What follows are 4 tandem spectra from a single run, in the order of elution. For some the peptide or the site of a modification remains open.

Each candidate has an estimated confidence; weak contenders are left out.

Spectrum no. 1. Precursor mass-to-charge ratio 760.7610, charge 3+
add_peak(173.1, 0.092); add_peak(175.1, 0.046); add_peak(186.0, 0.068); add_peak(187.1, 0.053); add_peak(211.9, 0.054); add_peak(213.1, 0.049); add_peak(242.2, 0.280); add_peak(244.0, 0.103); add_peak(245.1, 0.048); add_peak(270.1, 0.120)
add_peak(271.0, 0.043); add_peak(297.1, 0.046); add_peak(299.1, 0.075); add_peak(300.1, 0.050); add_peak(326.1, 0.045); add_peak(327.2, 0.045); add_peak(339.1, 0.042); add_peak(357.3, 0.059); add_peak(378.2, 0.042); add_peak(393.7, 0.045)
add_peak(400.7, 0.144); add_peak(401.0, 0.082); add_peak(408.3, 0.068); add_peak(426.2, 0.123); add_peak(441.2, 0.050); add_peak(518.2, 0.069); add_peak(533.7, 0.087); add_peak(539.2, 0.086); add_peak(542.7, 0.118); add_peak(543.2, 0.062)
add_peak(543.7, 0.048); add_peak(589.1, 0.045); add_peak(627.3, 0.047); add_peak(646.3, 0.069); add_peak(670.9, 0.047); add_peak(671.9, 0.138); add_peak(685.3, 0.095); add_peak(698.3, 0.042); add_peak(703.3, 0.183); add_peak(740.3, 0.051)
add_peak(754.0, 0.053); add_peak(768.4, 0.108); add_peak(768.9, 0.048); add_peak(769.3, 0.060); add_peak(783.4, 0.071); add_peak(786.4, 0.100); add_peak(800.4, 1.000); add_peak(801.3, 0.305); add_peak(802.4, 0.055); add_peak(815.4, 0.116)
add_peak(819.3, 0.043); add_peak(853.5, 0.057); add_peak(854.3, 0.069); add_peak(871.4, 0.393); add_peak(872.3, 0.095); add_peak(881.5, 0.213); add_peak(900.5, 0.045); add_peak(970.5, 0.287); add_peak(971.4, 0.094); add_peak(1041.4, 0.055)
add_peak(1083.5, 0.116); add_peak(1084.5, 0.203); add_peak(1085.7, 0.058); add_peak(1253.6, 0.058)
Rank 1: (cam)-VLSSLQTIQGLLVAPGGAGSQAR (possible, 60%)
Annotation:
add_peak(173.1, 0.092) = n/a; add_peak(175.1, 0.046) = y1; add_peak(186.0, 0.068) = n/a; add_peak(187.1, 0.053) = n/a; add_peak(211.9, 0.054) = n/a; add_peak(213.1, 0.049) = n/a; add_peak(242.2, 0.280) = a2; add_peak(244.0, 0.103) = n/a; add_peak(245.1, 0.048) = n/a; add_peak(270.1, 0.120) = b2
add_peak(271.0, 0.043) = n/a; add_peak(297.1, 0.046) = n/a; add_peak(299.1, 0.075) = n/a; add_peak(300.1, 0.050) = n/a; add_peak(326.1, 0.045) = n/a; add_peak(327.2, 0.045) = n/a; add_peak(339.1, 0.042) = b3-H2O; add_peak(357.3, 0.059) = n/a; add_peak(378.2, 0.042) = n/a; add_peak(393.7, 0.045) = n/a
add_peak(400.7, 0.144) = y9++; add_peak(401.0, 0.082) = n/a; add_peak(408.3, 0.068) = n/a; add_peak(426.2, 0.123) = b4-H2O; add_peak(441.2, 0.050) = n/a; add_peak(518.2, 0.069) = y5; add_peak(533.7, 0.087) = n/a; add_peak(539.2, 0.086) = b5-H2O; add_peak(542.7, 0.118) = y12++ or b10++; add_peak(543.2, 0.062) = n/a
add_peak(543.7, 0.048) = n/a; add_peak(589.1, 0.045) = y6; add_peak(627.3, 0.047) = y14++; add_peak(646.3, 0.069) = y7; add_peak(670.9, 0.047) = n/a; add_peak(671.9, 0.138) = n/a; add_peak(685.3, 0.095) = b6; add_peak(698.3, 0.042) = n/a; add_peak(703.3, 0.183) = y8; add_peak(740.3, 0.051) = n/a
add_peak(754.0, 0.053) = n/a; add_peak(768.4, 0.108) = b7-H2O; add_peak(768.9, 0.048) = n/a; add_peak(769.3, 0.060) = n/a; add_peak(783.4, 0.071) = y9-NH3; add_peak(786.4, 0.100) = b7; add_peak(800.4, 1.000) = y9; add_peak(801.3, 0.305) = y9 iso1; add_peak(802.4, 0.055) = n/a; add_peak(815.4, 0.116) = n/a
add_peak(819.3, 0.043) = n/a; add_peak(853.5, 0.057) = n/a; add_peak(854.3, 0.069) = y10-NH3; add_peak(871.4, 0.393) = y10; add_peak(872.3, 0.095) = y10 iso1; add_peak(881.5, 0.213) = b8-H2O; add_peak(900.5, 0.045) = n/a; add_peak(970.5, 0.287) = y11; add_peak(971.4, 0.094) = y11 iso1; add_peak(1041.4, 0.055) = n/a
add_peak(1083.5, 0.116) = y12; add_peak(1084.5, 0.203) = b10; add_peak(1085.7, 0.058) = b10 iso1; add_peak(1253.6, 0.058) = y14

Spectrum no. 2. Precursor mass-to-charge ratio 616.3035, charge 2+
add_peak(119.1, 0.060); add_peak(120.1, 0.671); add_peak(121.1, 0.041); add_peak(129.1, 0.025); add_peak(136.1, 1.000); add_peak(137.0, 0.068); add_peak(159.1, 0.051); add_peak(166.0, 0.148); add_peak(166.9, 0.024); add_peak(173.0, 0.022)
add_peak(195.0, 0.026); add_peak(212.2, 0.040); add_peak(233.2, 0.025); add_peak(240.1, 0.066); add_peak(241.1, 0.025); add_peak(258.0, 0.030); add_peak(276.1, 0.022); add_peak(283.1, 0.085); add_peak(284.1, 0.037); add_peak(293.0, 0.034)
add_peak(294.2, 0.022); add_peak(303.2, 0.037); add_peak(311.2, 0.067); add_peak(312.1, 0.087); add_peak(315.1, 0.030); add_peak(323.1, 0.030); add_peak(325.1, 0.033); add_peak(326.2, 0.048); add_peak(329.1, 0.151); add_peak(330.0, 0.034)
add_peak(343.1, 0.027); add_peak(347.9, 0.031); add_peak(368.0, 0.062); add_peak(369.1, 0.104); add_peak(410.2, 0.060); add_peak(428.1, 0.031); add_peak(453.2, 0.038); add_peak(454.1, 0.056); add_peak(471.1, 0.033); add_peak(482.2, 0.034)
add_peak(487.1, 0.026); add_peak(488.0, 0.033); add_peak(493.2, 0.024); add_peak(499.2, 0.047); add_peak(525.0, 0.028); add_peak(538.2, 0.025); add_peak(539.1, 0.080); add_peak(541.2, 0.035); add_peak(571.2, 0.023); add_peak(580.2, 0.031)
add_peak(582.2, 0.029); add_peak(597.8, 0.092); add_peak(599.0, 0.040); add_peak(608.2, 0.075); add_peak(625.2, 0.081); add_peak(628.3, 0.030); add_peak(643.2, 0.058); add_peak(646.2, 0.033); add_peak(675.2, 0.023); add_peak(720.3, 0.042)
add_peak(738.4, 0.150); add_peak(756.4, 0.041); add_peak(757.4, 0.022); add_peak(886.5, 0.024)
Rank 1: QEAGLGSLFYF (confident, 99%)
Modified residues: none | Molecular formula: C59H82N12O17 | Bonds covered: 5 of 10
Annotation:
add_peak(119.1, 0.060) = n/a; add_peak(120.1, 0.671) = F immonium; add_peak(121.1, 0.041) = n/a; add_peak(129.1, 0.025) = n/a; add_peak(136.1, 1.000) = Y immonium; add_peak(137.0, 0.068) = n/a; add_peak(159.1, 0.051) = n/a; add_peak(166.0, 0.148) = y1; add_peak(166.9, 0.024) = n/a; add_peak(173.0, 0.022) = n/a
add_peak(195.0, 0.026) = n/a; add_peak(212.2, 0.040) = n/a; add_peak(233.2, 0.025) = n/a; add_peak(240.1, 0.066) = b2-H2O; add_peak(241.1, 0.025) = n/a; add_peak(258.0, 0.030) = b2; add_peak(276.1, 0.022) = n/a; add_peak(283.1, 0.085) = n/a; add_peak(284.1, 0.037) = n/a; add_peak(293.0, 0.034) = n/a
add_peak(294.2, 0.022) = n/a; add_peak(303.2, 0.037) = n/a; add_peak(311.2, 0.067) = n/a; add_peak(312.1, 0.087) = b3-NH3; add_peak(315.1, 0.030) = n/a; add_peak(323.1, 0.030) = n/a; add_peak(325.1, 0.033) = n/a; add_peak(326.2, 0.048) = n/a; add_peak(329.1, 0.151) = y2 or b3; add_peak(330.0, 0.034) = n/a
add_peak(343.1, 0.027) = n/a; add_peak(347.9, 0.031) = n/a; add_peak(368.0, 0.062) = n/a; add_peak(369.1, 0.104) = b4-NH3; add_peak(410.2, 0.060) = n/a; add_peak(428.1, 0.031) = n/a; add_peak(453.2, 0.038) = n/a; add_peak(454.1, 0.056) = n/a; add_peak(471.1, 0.033) = n/a; add_peak(482.2, 0.034) = b5-NH3
add_peak(487.1, 0.026) = n/a; add_peak(488.0, 0.033) = n/a; add_peak(493.2, 0.024) = n/a; add_peak(499.2, 0.047) = b5; add_peak(525.0, 0.028) = n/a; add_peak(538.2, 0.025) = b6-H2O; add_peak(539.1, 0.080) = b6-NH3; add_peak(541.2, 0.035) = n/a; add_peak(571.2, 0.023) = y4-H2O; add_peak(580.2, 0.031) = n/a
add_peak(582.2, 0.029) = n/a; add_peak(597.8, 0.092) = n/a; add_peak(599.0, 0.040) = n/a; add_peak(608.2, 0.075) = n/a; add_peak(625.2, 0.081) = b7-H2O; add_peak(628.3, 0.030) = n/a; add_peak(643.2, 0.058) = b7; add_peak(646.2, 0.033) = n/a; add_peak(675.2, 0.023) = n/a; add_peak(720.3, 0.042) = n/a
add_peak(738.4, 0.150) = b8-H2O; add_peak(756.4, 0.041) = b8; add_peak(757.4, 0.022) = b8 iso1; add_peak(886.5, 0.024) = n/a

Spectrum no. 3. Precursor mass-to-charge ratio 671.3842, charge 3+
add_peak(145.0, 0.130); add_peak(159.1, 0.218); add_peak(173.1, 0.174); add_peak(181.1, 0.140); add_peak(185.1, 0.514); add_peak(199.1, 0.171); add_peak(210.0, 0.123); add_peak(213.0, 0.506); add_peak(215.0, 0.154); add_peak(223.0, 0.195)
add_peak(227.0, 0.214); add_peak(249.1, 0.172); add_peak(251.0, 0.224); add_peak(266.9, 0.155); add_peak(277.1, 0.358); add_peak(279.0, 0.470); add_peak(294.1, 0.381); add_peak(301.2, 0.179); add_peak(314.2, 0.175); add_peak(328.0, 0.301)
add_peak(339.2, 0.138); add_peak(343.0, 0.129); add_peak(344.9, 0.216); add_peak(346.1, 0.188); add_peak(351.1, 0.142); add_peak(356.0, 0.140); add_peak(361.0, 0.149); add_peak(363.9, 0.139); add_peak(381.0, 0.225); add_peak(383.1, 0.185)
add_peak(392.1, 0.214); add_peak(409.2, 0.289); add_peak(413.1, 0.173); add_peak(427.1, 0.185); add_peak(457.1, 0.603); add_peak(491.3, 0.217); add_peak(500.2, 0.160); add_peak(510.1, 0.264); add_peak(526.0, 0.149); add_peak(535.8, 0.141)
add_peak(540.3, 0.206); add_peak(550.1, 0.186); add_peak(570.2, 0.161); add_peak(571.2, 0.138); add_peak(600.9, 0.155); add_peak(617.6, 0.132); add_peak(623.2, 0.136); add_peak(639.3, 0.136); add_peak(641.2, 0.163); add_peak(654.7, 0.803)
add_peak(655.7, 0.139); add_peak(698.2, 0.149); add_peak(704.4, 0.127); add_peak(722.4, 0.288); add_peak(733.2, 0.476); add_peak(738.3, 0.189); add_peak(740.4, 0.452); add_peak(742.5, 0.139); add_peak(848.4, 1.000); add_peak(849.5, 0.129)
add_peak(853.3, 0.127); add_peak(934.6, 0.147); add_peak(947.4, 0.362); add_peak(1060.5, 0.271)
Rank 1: VLTPETVLVLVN(deam)YIYFK (confident, 99%)
Modified residues: deamidation on N12 | Molecular formula: C99H154N18O26 | Bonds covered: 13 of 16
Annotation:
add_peak(145.0, 0.130) = n/a; add_peak(159.1, 0.218) = n/a; add_peak(173.1, 0.174) = n/a; add_peak(181.1, 0.140) = n/a; add_peak(185.1, 0.514) = a2; add_peak(199.1, 0.171) = n/a; add_peak(210.0, 0.123) = n/a; add_peak(213.0, 0.506) = b2; add_peak(215.0, 0.154) = n/a; add_peak(223.0, 0.195) = n/a
add_peak(227.0, 0.214) = n/a; add_peak(249.1, 0.172) = n/a; add_peak(251.0, 0.224) = n/a; add_peak(266.9, 0.155) = n/a; add_peak(277.1, 0.358) = y2-NH3; add_peak(279.0, 0.470) = n/a; add_peak(294.1, 0.381) = y2; add_peak(301.2, 0.179) = n/a; add_peak(314.2, 0.175) = b3; add_peak(328.0, 0.301) = n/a
add_peak(339.2, 0.138) = n/a; add_peak(343.0, 0.129) = n/a; add_peak(344.9, 0.216) = n/a; add_peak(346.1, 0.188) = n/a; add_peak(351.1, 0.142) = n/a; add_peak(356.0, 0.140) = n/a; add_peak(361.0, 0.149) = n/a; add_peak(363.9, 0.139) = n/a; add_peak(381.0, 0.225) = n/a; add_peak(383.1, 0.185) = n/a
add_peak(392.1, 0.214) = n/a; add_peak(409.2, 0.289) = n/a; add_peak(413.1, 0.173) = n/a; add_peak(427.1, 0.185) = b8++; add_peak(457.1, 0.603) = y3; add_peak(491.3, 0.217) = n/a; add_peak(500.2, 0.160) = n/a; add_peak(510.1, 0.264) = n/a; add_peak(526.0, 0.149) = n/a; add_peak(535.8, 0.141) = n/a
add_peak(540.3, 0.206) = b5; add_peak(550.1, 0.186) = n/a; add_peak(570.2, 0.161) = y4; add_peak(571.2, 0.138) = n/a; add_peak(600.9, 0.155) = n/a; add_peak(617.6, 0.132) = n/a; add_peak(623.2, 0.136) = n/a; add_peak(639.3, 0.136) = n/a; add_peak(641.2, 0.163) = b6; add_peak(654.7, 0.803) = n/a
add_peak(655.7, 0.139) = n/a; add_peak(698.2, 0.149) = n/a; add_peak(704.4, 0.127) = n/a; add_peak(722.4, 0.288) = n/a; add_peak(733.2, 0.476) = y5; add_peak(738.3, 0.189) = n/a; add_peak(740.4, 0.452) = b7; add_peak(742.5, 0.139) = n/a; add_peak(848.4, 1.000) = y6; add_peak(849.5, 0.129) = y6 iso1
add_peak(853.3, 0.127) = n/a; add_peak(934.6, 0.147) = n/a; add_peak(947.4, 0.362) = y7; add_peak(1060.5, 0.271) = y8

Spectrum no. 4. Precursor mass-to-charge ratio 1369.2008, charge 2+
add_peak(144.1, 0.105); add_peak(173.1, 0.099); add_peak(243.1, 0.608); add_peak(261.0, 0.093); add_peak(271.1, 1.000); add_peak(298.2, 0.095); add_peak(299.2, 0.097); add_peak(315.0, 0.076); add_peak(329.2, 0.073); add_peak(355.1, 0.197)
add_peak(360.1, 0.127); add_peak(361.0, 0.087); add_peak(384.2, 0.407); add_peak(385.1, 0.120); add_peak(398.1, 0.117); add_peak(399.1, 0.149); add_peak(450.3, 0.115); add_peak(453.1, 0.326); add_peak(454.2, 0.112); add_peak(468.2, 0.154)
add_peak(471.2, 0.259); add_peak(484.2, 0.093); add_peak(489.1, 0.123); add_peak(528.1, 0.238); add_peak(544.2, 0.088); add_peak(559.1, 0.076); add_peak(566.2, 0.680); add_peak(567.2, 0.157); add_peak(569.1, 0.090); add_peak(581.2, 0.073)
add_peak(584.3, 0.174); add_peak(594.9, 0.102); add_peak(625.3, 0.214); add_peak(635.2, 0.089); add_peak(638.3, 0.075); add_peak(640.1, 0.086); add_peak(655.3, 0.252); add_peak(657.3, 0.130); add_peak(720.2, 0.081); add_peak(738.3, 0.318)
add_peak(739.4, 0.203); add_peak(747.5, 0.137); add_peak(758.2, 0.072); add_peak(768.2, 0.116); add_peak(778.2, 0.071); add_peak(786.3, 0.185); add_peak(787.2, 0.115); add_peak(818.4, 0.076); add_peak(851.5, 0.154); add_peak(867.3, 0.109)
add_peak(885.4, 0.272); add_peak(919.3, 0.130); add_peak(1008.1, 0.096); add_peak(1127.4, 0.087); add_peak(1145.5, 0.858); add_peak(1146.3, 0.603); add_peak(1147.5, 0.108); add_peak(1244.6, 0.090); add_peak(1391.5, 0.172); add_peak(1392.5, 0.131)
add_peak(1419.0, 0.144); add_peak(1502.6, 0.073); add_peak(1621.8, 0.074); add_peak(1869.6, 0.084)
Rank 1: (cam)-NVLSIATITFTQFVPEATEEEVNK (likely, 70%)
Annotation:
add_peak(144.1, 0.105) = a1; add_peak(173.1, 0.099) = n/a; add_peak(243.1, 0.608) = a2; add_peak(261.0, 0.093) = y2; add_peak(271.1, 1.000) = b2; add_peak(298.2, 0.095) = n/a; add_peak(299.2, 0.097) = n/a; add_peak(315.0, 0.076) = n/a; add_peak(329.2, 0.073) = n/a; add_peak(355.1, 0.197) = n/a
add_peak(360.1, 0.127) = y3; add_peak(361.0, 0.087) = n/a; add_peak(384.2, 0.407) = b3; add_peak(385.1, 0.120) = b3 iso1; add_peak(398.1, 0.117) = n/a; add_peak(399.1, 0.149) = n/a; add_peak(450.3, 0.115) = n/a; add_peak(453.1, 0.326) = b4-H2O; add_peak(454.2, 0.112) = n/a; add_peak(468.2, 0.154) = n/a
add_peak(471.2, 0.259) = b4; add_peak(484.2, 0.093) = n/a; add_peak(489.1, 0.123) = y4; add_peak(528.1, 0.238) = n/a; add_peak(544.2, 0.088) = n/a; add_peak(559.1, 0.076) = n/a; add_peak(566.2, 0.680) = b5-H2O; add_peak(567.2, 0.157) = n/a; add_peak(569.1, 0.090) = n/a; add_peak(581.2, 0.073) = n/a
add_peak(584.3, 0.174) = b5; add_peak(594.9, 0.102) = n/a; add_peak(625.3, 0.214) = n/a; add_peak(635.2, 0.089) = n/a; add_peak(638.3, 0.075) = b6-NH3; add_peak(640.1, 0.086) = n/a; add_peak(655.3, 0.252) = b6; add_peak(657.3, 0.130) = n/a; add_peak(720.2, 0.081) = n/a; add_peak(738.3, 0.318) = b7-H2O
add_peak(739.4, 0.203) = n/a; add_peak(747.5, 0.137) = n/a; add_peak(758.2, 0.072) = n/a; add_peak(768.2, 0.116) = n/a; add_peak(778.2, 0.071) = n/a; add_peak(786.3, 0.185) = n/a; add_peak(787.2, 0.115) = n/a; add_peak(818.4, 0.076) = n/a; add_peak(851.5, 0.154) = b8-H2O; add_peak(867.3, 0.109) = n/a
add_peak(885.4, 0.272) = n/a; add_peak(919.3, 0.130) = y8; add_peak(1008.1, 0.096) = n/a; add_peak(1127.4, 0.087) = y10-H2O; add_peak(1145.5, 0.858) = y10; add_peak(1146.3, 0.603) = y10 iso1; add_peak(1147.5, 0.108) = n/a; add_peak(1244.6, 0.090) = y11; add_peak(1391.5, 0.172) = y12; add_peak(1392.5, 0.131) = y12 iso1
add_peak(1419.0, 0.144) = n/a; add_peak(1502.6, 0.073) = y13-NH3; add_peak(1621.8, 0.074) = n/a; add_peak(1869.6, 0.084) = n/a

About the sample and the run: Proteins were digested with trypsin. Fragmented using HCD. Expect fragment mass errors of up to 0.5 m/z.